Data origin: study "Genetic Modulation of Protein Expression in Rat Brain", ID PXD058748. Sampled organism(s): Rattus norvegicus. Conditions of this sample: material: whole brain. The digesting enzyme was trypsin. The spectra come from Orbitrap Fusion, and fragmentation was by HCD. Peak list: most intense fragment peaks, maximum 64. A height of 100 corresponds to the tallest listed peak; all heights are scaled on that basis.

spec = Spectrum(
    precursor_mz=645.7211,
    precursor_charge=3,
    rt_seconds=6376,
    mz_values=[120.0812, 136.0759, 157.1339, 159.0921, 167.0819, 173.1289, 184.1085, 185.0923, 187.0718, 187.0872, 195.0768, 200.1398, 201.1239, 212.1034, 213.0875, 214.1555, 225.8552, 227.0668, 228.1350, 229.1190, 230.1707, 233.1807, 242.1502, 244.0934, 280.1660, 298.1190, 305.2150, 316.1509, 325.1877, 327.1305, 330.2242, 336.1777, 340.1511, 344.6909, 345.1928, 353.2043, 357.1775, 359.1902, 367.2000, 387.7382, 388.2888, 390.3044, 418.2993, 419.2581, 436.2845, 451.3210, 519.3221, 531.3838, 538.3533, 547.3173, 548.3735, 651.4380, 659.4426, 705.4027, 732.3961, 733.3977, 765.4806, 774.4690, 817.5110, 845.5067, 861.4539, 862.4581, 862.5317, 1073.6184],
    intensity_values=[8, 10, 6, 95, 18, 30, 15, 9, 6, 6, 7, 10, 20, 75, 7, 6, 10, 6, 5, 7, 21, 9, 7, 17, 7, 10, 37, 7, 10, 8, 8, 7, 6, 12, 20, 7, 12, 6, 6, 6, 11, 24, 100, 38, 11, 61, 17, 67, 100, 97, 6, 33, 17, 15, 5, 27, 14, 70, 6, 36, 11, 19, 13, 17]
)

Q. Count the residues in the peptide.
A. A total of 12 residues.

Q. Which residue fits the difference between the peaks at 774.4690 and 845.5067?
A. The gap is 71.0377, which matches alanine (A), residue mass 71.0371.

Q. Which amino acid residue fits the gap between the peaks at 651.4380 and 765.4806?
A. The residue mass of asparagine (N) is 114.0429, which matches the gap of 114.0426.

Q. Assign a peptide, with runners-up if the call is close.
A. [TMTpro]-ILQDALDPNLSK[TMTpro]
Confidence: confident
Lower-ranked matches: none in contention

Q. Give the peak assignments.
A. tag ion (305.2150) | int PNL (325.1877) | int DPN (327.1305) | int LQD (357.1775) | a1+ (390.3044) | b1+ (418.2993) | y1+ (451.3210) | b2+ (531.3838) | y2+ (538.3533) | y3+ (651.4380) | b3+ (659.4426) | y4+ (765.4806) | b4+ (774.4690) | a5+ (817.5110) | b5+ (845.5067) | y5+ (862.5317) | b7+ (1073.6184)

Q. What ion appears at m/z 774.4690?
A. At m/z 774.4690: b4+, corresponding to the first 4 residues (ILQD), charge 1+.

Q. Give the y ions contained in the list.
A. y1, y2, y3, y4 and y5.